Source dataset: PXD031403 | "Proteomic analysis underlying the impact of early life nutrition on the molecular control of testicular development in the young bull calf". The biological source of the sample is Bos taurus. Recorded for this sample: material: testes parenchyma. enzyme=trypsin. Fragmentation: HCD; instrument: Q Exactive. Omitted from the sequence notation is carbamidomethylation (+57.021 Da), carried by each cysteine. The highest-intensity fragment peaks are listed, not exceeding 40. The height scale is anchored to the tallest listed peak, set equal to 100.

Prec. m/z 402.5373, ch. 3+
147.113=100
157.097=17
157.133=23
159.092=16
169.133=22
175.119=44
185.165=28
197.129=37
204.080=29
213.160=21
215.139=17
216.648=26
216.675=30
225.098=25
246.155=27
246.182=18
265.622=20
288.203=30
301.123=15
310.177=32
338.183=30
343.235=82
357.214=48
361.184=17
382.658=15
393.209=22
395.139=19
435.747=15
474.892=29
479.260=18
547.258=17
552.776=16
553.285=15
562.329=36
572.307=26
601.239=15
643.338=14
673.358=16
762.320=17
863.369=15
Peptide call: TM[+15.9949]SHQYVPVK [0.99]
Modified residues: oxidation on M2; Formula: C53H84N14O16S; Precursor mass error: -0.8 ppm; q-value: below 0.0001; From protein: Uveal autoantigen with coiled-coil domains and ankyrin repeats protein (UACA, Q8HYY4); Protein positions: 839-848; Order not fixed by the main ion series: H4-Q5
What each peak is:
147.113 y1
246.182 y2
343.235 y3
435.747 y7^2
479.260 y8^2
552.776 y9^2
601.239 b5
301.123 b5^2
382.658 b6^2
863.369 b7